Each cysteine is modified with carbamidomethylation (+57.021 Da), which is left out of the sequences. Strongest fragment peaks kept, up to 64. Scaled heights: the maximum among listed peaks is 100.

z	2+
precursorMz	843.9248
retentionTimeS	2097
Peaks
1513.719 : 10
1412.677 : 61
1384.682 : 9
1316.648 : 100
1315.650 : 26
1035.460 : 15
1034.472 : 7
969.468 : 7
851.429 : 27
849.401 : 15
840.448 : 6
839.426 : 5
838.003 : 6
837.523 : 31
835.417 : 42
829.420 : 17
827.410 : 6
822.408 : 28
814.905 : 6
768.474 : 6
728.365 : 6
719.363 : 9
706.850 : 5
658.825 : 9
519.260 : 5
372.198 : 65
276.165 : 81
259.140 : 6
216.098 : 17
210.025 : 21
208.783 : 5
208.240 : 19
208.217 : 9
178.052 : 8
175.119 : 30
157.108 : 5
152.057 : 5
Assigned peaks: 175.119 (y1) | 276.165 (y2) | 519.260 (y4) | 719.363 (y6) | 1034.472 (y9) | 1315.650 (y12) | 216.098 (b2) | 372.198 (b3) | 839.426 (b8) | 157.108 (y1-H2O) | 259.140 (y2-NH3) | 822.408 (b8-NH3) | 835.417 (precursor-NH3++)
Match: SQRPALGEETVNETR
P(correct): 0.99
Chemical formula: C68H115N23O27
Matched intensity: 44%
Bond coverage: 8 of 14
Precursor neutral mass: 1685.835 Da
Cleavage: one end was not made by the enzyme
Order not shown by the fragments: S1-Q2, P4-L6, G7-E8, T10-V11, N12-E13

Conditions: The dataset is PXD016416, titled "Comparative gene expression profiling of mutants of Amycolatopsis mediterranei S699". The sample was prepared from Amycolatopsis mediterranei S699. Recorded for this sample: material: cells. Peptides were generated by digestion with trypsin. Recorded on Q Exactive.